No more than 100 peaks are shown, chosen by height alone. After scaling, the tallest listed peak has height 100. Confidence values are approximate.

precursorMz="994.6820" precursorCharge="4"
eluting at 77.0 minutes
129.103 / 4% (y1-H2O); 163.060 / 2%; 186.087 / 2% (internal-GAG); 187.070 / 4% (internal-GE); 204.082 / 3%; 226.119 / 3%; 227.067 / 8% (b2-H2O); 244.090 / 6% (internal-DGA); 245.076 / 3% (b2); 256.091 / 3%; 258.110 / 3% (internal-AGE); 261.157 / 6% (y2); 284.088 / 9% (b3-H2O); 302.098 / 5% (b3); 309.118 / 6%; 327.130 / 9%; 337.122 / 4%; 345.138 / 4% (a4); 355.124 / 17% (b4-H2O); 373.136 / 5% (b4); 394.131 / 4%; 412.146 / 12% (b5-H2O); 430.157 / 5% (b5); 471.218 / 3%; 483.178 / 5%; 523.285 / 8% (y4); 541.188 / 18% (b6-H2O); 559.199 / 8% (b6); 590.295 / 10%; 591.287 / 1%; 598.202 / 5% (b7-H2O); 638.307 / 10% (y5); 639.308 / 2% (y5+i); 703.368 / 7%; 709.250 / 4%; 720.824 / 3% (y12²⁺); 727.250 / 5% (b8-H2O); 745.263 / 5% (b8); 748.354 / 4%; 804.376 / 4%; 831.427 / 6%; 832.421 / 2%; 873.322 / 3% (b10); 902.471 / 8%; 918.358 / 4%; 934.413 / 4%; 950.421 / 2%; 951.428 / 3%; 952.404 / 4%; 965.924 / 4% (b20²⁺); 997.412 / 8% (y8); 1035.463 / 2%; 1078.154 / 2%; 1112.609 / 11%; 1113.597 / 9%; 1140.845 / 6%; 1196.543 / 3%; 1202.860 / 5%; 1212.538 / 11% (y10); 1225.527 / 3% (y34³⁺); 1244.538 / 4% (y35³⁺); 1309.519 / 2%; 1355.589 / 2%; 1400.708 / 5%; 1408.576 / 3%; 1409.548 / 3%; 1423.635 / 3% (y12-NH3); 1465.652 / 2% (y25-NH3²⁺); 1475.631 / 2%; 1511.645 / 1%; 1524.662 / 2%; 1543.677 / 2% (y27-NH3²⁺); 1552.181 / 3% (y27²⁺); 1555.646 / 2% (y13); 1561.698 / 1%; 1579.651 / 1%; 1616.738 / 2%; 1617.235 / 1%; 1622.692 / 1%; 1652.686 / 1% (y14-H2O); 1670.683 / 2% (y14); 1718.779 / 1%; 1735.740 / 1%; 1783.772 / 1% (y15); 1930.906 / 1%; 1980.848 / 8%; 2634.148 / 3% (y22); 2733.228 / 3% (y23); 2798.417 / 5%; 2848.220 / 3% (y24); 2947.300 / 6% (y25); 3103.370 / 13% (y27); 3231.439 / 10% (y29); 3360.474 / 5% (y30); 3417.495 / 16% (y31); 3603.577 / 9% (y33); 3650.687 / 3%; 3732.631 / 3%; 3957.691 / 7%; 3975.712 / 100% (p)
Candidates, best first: {"EDGAGEGEGAGVVDVDTKEDDFLDDDLSKDEDDYVNK": "99%"}
Modified residues: none
Calculated mass: 3974.6825 Da
Precursor mass error: +4.1 ppm
Matched intensity: 66%
Cleavages seen: 22 of 36

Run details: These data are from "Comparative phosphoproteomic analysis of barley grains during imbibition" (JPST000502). Experimental condition: organism: Hordeum vulgare; strain: Golden Promise; material: embryo; extract: phosphopeptide enrichment (HAMMOC, titania). Protein digestion was performed with trypsin. What were the spectra measured on? TripleTOF 5600.